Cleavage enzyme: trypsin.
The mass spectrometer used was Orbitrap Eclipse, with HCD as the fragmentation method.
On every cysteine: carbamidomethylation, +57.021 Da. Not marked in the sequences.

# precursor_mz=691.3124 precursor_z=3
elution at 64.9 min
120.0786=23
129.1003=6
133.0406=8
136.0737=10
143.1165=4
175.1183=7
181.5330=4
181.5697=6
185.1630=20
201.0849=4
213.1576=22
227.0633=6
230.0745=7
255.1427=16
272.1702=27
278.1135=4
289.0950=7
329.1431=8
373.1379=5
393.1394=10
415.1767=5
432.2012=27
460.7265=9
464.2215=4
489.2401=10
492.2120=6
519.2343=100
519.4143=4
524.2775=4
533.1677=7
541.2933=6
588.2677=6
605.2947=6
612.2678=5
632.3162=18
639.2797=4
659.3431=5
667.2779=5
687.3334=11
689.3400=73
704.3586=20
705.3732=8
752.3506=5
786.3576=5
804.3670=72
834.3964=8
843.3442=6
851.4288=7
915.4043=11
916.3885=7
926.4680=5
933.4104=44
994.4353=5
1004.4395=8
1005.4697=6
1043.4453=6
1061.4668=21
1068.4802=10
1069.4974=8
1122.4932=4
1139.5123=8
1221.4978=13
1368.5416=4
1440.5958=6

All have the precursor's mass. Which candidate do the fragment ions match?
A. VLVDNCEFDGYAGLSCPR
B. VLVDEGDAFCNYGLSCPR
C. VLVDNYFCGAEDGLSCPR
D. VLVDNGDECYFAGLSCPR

Option C: VLVDNYFCGAEDGLSCPR.

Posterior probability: 99%
Peak assignments: y4 (519.2343), y6 (689.3400), y7 (804.3670), y8 (933.4104), y3 (432.2012), y2 (272.1702), immonium F (120.0786), b2 (213.1576), y10 (1061.4668), a2 (185.1630), b6 (704.3586), y5 (632.3162), y2-NH3 (255.1427), y11 (1221.4978), b6-NH3 (687.3334), y8-H2O (915.4043), b9 (1068.4802), internal DNY (393.1394), immonium Y (136.0737), b10 (1139.5123), y9 (1004.4395), internal VDN (329.1431), b7-NH3 (834.3964), y1 (175.1183), b7 (851.4288), internal CGA (289.0950), y8-NH3 (916.3885), internal DN (230.0745), y10-H2O (1043.4453), b13 (1440.5958), b5 (541.2933), y3-NH3 (415.1767), y7-H2O (786.3576), b8-NH3 (994.4353), b5-NH3 (524.2775), internal AE (201.0849), y12 (1368.5416), internal NY (278.1135), b10-NH3 (1122.4932)